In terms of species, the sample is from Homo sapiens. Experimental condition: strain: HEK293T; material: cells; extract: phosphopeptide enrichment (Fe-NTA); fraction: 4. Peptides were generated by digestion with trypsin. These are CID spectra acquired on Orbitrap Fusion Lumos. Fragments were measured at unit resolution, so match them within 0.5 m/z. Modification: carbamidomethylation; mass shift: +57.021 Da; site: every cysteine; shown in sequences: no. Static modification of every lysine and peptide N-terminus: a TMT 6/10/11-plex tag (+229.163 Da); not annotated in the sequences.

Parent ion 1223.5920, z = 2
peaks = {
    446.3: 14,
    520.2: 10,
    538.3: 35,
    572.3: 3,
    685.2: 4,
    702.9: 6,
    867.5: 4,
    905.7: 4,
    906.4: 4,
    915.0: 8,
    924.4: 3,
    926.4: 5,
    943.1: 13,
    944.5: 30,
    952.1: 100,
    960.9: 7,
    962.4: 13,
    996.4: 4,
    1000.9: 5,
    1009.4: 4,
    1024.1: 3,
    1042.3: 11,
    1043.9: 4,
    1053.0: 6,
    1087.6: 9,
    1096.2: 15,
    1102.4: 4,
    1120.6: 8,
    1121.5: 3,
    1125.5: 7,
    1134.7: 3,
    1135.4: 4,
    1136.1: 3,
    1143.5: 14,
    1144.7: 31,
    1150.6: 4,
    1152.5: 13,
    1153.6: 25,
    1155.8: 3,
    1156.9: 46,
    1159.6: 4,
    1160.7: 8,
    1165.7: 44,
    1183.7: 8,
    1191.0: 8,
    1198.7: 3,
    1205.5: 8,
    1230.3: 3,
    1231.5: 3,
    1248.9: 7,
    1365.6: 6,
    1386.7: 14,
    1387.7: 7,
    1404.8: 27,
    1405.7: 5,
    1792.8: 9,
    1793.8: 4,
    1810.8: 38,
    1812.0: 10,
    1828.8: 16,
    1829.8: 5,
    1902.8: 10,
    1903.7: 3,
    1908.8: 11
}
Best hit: TDGS[+79.9663]ISGDRQPVTVADYISR (confidence 60%); or TDGSIS[+79.9663]GDRQPVTVADYISR (confidence 40%)
Measured neutral mass: 2445.169 Da
Explained peaks, taking the likeliest candidate:
ion	m/z
y4	538.3
y8	924.4
y10	1120.6
y12	1404.8
y12++	702.9
y18++	1000.9
b2	446.3
b8	1042.3
b9	1198.7
b15	1793.8
b16	1908.8
y4-H2O	520.2
y12-H2O	1386.7
y18-H3PO4++	952.1
y19-H3PO4++	1009.4
b4-H3PO4	572.3
b8-H3PO4	944.5
b16-H3PO4	1810.8
b19-H3PO4++	1087.6
y10 isotope	1121.5
b16-H3PO4 isotope	1812.0